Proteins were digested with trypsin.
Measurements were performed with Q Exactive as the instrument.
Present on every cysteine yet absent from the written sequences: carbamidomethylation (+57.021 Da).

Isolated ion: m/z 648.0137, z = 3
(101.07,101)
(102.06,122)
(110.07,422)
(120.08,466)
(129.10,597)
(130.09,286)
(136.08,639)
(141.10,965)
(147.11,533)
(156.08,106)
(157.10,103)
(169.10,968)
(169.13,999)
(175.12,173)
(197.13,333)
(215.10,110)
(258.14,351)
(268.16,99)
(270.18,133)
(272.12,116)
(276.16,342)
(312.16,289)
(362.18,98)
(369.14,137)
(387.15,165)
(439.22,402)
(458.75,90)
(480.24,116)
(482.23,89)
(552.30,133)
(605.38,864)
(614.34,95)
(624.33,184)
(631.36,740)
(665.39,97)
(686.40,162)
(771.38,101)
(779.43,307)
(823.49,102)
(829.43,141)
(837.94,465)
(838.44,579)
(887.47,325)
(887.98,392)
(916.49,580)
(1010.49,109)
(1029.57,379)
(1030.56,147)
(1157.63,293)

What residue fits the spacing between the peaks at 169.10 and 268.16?
Delta = 99.06; match: valine (V) (residue mass 99.07).

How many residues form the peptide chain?
Length: 17 residues.

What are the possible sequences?
APVDSTTLQLHNLLYEK (confidence 0.99)

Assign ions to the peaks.
- 101.07: imm Q
- 102.06: imm E
- 110.07: imm H
- 129.10: y1-18
- 130.09: y1-17
- 136.08: imm Y
- 141.10: a2
- 147.11: y1
- 169.10: b2
- 169.13: int PV-28
- 197.13: int PV
- 215.10: int VD
- 258.14: y2-18
- 268.16: b3
- 276.16: y2
- 312.16: int PVD
- 439.22: y3
- 458.75: y7^2
- 552.30: y4
- 624.33: y16^3
- 665.39: y5
- 779.43: y6
- 829.43: y14-17^2
- 837.94: y14^2
- 887.47: y15^2
- 887.98: y15^2 13C
- 916.49: y7
- 1029.57: y8
- 1157.63: y9